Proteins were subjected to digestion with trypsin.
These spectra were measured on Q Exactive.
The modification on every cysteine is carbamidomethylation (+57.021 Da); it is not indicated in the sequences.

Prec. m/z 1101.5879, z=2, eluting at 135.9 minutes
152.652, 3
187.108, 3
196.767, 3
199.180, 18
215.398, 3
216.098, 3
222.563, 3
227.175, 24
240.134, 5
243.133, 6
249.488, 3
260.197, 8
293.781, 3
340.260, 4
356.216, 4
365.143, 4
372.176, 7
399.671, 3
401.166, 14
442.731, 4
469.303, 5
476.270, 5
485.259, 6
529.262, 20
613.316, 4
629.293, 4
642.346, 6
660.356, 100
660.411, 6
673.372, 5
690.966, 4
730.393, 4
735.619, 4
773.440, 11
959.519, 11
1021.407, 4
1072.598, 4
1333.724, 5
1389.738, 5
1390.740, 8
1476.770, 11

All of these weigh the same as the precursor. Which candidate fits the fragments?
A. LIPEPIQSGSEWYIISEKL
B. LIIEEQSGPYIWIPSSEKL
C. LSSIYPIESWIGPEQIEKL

Chosen: B (LIIEEQSGPYIWIPSSEKL). Matched b and y ions by option: 3 for A, 11 for B and 1 for C.

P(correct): 99%
Identified fragments:
260.197 → y2
476.270 → y4
660.356 → y6
773.440 → y7
959.519 → y8
1072.598 → y9
1389.738 → y12
1476.770 → y13
227.175 → b2
340.260 → b3
469.303 → b4
642.346 → y6-H2O
199.180 → a2
216.098 → internal-QS
243.133 → internal-IE
356.216 → internal-IIE
372.176 → internal-IEE
401.166 → internal-PSSE
485.259 → internal-IIEE
529.262 → internal-PSSEK
673.372 → internal-PYIWI
1390.740 → y12 iso1